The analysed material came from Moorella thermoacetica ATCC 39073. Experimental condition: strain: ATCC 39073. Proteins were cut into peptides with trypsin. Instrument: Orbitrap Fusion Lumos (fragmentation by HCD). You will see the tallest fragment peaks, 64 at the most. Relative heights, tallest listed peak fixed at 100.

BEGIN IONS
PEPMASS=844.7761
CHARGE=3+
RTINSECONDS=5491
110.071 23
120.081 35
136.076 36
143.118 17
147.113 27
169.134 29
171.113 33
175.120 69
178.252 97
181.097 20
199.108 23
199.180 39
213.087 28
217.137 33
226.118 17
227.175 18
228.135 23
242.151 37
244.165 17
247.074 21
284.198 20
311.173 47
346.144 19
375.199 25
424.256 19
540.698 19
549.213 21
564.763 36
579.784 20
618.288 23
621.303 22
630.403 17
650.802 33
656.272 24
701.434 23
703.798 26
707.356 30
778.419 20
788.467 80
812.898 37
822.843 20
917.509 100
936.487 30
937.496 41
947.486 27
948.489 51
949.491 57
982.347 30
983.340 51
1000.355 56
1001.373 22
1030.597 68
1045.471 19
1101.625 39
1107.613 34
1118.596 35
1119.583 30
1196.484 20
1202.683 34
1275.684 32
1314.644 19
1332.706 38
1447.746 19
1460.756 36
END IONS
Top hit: IPGAYHIDYQTATAIESAK(+42.01)TAIR
Chance of being right: 0.35
Alternatives: -
Observed mass: 2531.306 Da
Ion assignments: imm. H at 110.071, imm. Y at 136.076, imm. K(ac) at 143.118, y(1) at 175.120, PGA internal at 226.118, b(10)^2 at 579.784, y(5) at 630.403, y(6) at 701.434, b(13)-H2O^2 at 707.356, y(7) at 788.467, y(8) at 917.509, y(9) at 1030.597, y(10) at 1101.625, y(11) at 1202.683